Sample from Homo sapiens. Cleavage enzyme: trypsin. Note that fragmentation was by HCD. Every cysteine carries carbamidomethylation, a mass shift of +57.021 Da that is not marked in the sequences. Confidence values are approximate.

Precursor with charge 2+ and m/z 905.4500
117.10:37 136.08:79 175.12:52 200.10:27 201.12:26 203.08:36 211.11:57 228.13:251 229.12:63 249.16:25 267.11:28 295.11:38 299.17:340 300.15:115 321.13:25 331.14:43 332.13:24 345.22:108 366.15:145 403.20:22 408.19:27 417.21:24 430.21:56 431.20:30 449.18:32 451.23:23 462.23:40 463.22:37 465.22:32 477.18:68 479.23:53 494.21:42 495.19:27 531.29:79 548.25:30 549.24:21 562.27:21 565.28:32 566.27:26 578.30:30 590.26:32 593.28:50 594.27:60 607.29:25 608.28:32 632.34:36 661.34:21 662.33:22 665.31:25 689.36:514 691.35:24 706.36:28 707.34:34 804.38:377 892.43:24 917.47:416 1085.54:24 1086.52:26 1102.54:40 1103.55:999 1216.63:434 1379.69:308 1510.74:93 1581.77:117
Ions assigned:
Y immonium: 136.08
y1: 175.12
int. QA: 200.10
int. ID-28: 201.12
int. AM: 203.08
b2-17: 211.11
b2: 228.13
int. ID: 229.12
int. MY-28: 267.11
int. MY: 295.11
b3: 299.17
int. QAM: 331.14
y3: 345.22
int. AMY: 366.15
int. MYI: 408.19
b4: 430.21
int. AMYI: 479.23
int. QAMY: 494.21
y5: 531.29
a5: 565.28
b5: 593.28
y6: 632.34
y7: 689.36
b6: 706.36
y8: 804.38
b7: 892.43
y9: 917.47
y10-18: 1085.54
y10-17: 1086.52
b9-18: 1102.54
y10: 1103.55
y11: 1216.63
y12: 1379.69
y13: 1510.74
y14: 1581.77
Likeliest peptide: VQAMYIWIDGTGEGLR as its M+1 isotope
Match probability: 0.90
Monoisotopic mass: 1807.8927 Da | Intensity explained: 84% | Cleavages seen: 12 of 15 | Source protein: Glutamine synthetase (GLUL, P15104) | Residues: 26-41 | Neutral mass: 1808.885 Da (M+1 peak) | Stretches of unproven order: V1-Q2, G12-E13, G14-L15